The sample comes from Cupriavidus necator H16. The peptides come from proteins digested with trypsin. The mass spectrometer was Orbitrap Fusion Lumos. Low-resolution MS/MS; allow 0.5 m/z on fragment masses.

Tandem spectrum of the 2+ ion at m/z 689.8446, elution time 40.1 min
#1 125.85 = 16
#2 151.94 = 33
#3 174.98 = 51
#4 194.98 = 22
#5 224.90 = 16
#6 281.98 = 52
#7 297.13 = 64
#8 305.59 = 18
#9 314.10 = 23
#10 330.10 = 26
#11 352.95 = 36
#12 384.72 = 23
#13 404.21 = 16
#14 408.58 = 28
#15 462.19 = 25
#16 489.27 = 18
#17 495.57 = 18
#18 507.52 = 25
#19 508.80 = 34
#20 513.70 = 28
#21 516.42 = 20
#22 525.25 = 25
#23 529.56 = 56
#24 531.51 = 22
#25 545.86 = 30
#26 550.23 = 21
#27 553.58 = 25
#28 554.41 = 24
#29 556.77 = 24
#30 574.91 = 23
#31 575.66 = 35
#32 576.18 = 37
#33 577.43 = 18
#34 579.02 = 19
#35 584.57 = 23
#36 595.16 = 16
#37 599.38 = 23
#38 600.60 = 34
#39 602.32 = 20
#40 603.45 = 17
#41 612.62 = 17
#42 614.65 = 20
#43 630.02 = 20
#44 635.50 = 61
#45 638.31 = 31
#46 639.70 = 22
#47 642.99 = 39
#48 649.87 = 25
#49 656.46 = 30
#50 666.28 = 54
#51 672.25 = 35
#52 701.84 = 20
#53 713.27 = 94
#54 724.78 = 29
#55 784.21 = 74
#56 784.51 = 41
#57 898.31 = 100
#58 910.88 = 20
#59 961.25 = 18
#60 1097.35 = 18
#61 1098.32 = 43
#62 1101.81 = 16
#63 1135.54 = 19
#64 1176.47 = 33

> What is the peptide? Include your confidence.
(-17.03)-QAVAQNAHNSSLR [very strong]

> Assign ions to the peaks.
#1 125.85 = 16 [none]
#2 151.94 = 33 [none]
#3 174.98 = 51 [y1]
#4 194.98 = 22 [none]
#5 224.90 = 16 [none]
#6 281.98 = 52 [b3]
#7 297.13 = 64 [none]
#8 305.59 = 18 [none]
#9 314.10 = 23 [none]
#10 330.10 = 26 [none]
#11 352.95 = 36 [b4]
#12 384.72 = 23 [none]
#13 404.21 = 16 [none]
#14 408.58 = 28 [none]
#15 462.19 = 25 [y4]
#16 489.27 = 18 [none]
#17 495.57 = 18 [none]
#18 507.52 = 25 [none]
#19 508.80 = 34 [none]
#20 513.70 = 28 [y9++]
#21 516.42 = 20 [none]
#22 525.25 = 25 [none]
#23 529.56 = 56 [none]
#24 531.51 = 22 [none]
#25 545.86 = 30 [none]
#26 550.23 = 21 [none]
#27 553.58 = 25 [none]
#28 554.41 = 24 [none]
#29 556.77 = 24 [none]
#30 574.91 = 23 [none]
#31 575.66 = 35 [none]
#32 576.18 = 37 [y5]
#33 577.43 = 18 [none]
#34 579.02 = 19 [none]
#35 584.57 = 23 [none]
#36 595.16 = 16 [b6]
#37 599.38 = 23 [none]
#38 600.60 = 34 [none]
#39 602.32 = 20 [none]
#40 603.45 = 17 [none]
#41 612.62 = 17 [none]
#42 614.65 = 20 [none]
#43 630.02 = 20 [none]
#44 635.50 = 61 [none]
#45 638.31 = 31 [none]
#46 639.70 = 22 [none]
#47 642.99 = 39 [none]
#48 649.87 = 25 [none]
#49 656.46 = 30 [none]
#50 666.28 = 54 [b7]
#51 672.25 = 35 [none]
#52 701.84 = 20 [none]
#53 713.27 = 94 [y6]
#54 724.78 = 29 [none]
#55 784.21 = 74 [y7]
#56 784.51 = 41 [none]
#57 898.31 = 100 [y8]
#58 910.88 = 20 [none]
#59 961.25 = 18 [none]
#60 1097.35 = 18 [y10]
#61 1098.32 = 43 [none]
#62 1101.81 = 16 [none]
#63 1135.54 = 19 [none]
#64 1176.47 = 33 [none]

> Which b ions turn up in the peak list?
b3, b4, b6 and b7.

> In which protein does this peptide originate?
Small ribosomal subunit protein bS20 (rpsT, Q0K781), residues 13 to 25.